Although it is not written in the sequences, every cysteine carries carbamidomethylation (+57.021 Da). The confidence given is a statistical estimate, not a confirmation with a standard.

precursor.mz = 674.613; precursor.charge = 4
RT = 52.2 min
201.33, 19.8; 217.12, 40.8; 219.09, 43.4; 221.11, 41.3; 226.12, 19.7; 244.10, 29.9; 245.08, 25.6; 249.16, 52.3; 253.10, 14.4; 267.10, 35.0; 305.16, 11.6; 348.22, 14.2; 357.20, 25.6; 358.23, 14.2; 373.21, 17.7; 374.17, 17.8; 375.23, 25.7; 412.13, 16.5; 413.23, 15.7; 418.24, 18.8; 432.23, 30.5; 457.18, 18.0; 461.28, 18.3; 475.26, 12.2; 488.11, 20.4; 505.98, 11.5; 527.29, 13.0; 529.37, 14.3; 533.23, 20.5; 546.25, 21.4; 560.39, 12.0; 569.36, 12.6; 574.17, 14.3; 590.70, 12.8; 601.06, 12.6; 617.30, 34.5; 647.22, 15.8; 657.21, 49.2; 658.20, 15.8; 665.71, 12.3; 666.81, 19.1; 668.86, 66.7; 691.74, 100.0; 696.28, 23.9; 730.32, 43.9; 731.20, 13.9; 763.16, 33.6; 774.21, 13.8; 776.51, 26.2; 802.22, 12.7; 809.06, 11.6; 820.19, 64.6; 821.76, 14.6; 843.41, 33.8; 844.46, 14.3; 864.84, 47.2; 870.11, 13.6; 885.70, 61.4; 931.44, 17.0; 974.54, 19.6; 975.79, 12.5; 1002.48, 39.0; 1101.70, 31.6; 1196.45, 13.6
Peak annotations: 217.12 [a2] | 373.21 [b3] | 418.24 [y3] | 529.37 [b9++ or y4-H2O] | 569.36 [y9++] | 691.74 [y11++] | 774.21 [y6] | 776.51 [y13++] | 820.19 [y14++]
Peptide call: MIQIENQTVSGIPFLHIVKEENR (confidence 90%)
PTMs: none
Formula: C119H195N33O36S
Calculated monoisotopic mass: 2694.4163 Da
From protein: Putative esterase YitV (yitV, P70948)
Position in protein: 1-23
Neutral mass: 2694.423 Da

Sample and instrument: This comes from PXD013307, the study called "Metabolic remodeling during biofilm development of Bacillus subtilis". In terms of species, the sample is from Bacillus subtilis subsp. subtilis NCIB 3610 = ATCC 6051 = DSM 10. Recorded for this sample: strain: NCIB 3610; material: pellicle biofilm cells; time: 32 h. Digestion protease: trypsin. Spectra were acquired by HCD fragmentation. Fragments were measured at unit resolution, so match them within 0.5 m/z.